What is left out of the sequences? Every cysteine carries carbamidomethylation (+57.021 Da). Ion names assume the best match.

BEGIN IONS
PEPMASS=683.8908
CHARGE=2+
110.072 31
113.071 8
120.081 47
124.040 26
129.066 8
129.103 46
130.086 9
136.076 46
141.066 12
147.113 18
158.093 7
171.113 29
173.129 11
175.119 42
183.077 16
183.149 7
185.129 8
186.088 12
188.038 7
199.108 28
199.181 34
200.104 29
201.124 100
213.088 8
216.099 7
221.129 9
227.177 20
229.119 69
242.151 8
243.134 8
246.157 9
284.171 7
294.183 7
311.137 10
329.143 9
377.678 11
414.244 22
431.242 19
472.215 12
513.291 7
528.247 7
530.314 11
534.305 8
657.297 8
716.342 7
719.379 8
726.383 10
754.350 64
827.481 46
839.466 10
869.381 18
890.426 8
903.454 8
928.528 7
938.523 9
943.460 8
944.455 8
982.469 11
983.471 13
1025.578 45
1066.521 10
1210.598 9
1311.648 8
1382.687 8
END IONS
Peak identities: 201.124 -> a2 | 229.119 -> b2 | 120.081 -> imm F | 129.103 -> y1-H2O | 827.481 -> y7 | 1025.578 -> y9 | 110.072 -> imm H | 414.244 -> y7++ | 431.242 -> y3 | 147.113 -> y1 | 530.314 -> y4 | 130.086 -> y1-NH3 | 534.305 -> internal PTVVH | 513.291 -> y9++ | 928.528 -> y8 | 294.183 -> y2
Ranking:
* DILPTPTVVHFK - 99%
Elemental formula: C65H103N15O17
Mass error: +1.0 ppm
Bond coverage: 8 of 11
Source protein: Tensin-4 (TNS4, Q8IZW8)
Protein positions: 612-623
Protein's organism: Homo sapiens
Measured neutral mass: 1365.767 Da
Order taken from the database: D1-I2, P6-V8

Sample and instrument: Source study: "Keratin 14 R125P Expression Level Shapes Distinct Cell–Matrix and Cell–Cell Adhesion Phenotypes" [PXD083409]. The sample derives from Homo sapiens. The sample: material: integrin adhesion complexes from keratinocytes; time: 72 h culture; extract: DTBP-crosslinked integrin adhesion complex isolation, in-gel trypsin digestion. The protease used was trypsin. Source instrument: Q Exactive HF.